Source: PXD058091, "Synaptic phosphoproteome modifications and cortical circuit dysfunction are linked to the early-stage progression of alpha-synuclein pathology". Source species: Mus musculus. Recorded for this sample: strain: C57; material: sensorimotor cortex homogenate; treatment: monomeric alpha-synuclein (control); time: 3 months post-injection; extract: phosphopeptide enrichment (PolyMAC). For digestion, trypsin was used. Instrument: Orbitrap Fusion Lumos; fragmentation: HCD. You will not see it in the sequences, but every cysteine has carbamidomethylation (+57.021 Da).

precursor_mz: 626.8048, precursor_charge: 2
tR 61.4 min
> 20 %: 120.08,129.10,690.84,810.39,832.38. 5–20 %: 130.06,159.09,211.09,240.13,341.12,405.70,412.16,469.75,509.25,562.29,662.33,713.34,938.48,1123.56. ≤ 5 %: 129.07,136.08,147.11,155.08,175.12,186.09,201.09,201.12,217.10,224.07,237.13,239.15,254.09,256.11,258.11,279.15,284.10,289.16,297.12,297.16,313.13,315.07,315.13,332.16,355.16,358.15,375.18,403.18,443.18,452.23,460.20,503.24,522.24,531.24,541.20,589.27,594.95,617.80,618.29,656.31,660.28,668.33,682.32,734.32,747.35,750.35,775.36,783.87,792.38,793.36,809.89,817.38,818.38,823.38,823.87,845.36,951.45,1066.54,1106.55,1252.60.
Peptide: EGQKPGFGYGGR, firm
Modified residues: none | Explained intensity: 56% | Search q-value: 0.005 | Precursor neutral mass: 1251.595 Da | Cleavage: one end was not made by the enzyme
Matched peaks: y1 = 175.12; y3 = 289.16; y4 = 452.23; y5 = 509.25; y6 = 656.31; y7 = 713.34; y8 = 810.39; y8++ = 405.70; y9 = 938.48; y9++ = 469.75; y10 = 1066.54; y11 = 1123.56; y11++ = 562.29; b3 = 315.13; y8-NH3 = 793.36; b3-H2O = 297.12; b11-NH3++ = 531.24; prec-H2O++ = 617.80; prec-NH3++ = 618.29; prec = 1252.60; PG internal = 155.08; GQ internal = 186.09; PGFGY internal = 522.24; imm(F) = 120.08; imm(Y) = 136.08